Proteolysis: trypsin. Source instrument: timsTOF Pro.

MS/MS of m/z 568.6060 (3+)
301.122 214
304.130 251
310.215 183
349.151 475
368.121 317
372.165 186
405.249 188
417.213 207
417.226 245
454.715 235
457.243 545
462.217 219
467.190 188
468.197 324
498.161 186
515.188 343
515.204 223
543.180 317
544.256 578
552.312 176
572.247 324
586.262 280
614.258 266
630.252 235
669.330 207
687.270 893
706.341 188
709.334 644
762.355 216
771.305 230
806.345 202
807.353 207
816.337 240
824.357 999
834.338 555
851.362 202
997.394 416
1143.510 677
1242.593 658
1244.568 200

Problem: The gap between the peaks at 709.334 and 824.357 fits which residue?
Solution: With a residue mass of 115.027, aspartate (D) matches the gap of 115.023.

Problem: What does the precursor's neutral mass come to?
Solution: Using (m/z − 1.00728) × 3, the mass is 1702.796 Da.

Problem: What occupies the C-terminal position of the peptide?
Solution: Lysine [K].

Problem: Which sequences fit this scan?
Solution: SNFLVGYVDHDFYK
Est. probability: 0.99

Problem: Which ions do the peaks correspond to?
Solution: 824.357 = y6, 1143.510 = y9, 709.334 = y5, 457.243 = y3, 349.151 = b3, 515.188 = int DHDF, 368.121 = int DHD, 462.217 = y7^2, 669.330 = y11-H2O^2, 807.353 = y6-H2O+i, 806.345 = y6-H2O, 467.190 = int VDHD

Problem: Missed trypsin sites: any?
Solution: Count: 0.

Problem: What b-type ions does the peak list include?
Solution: b3.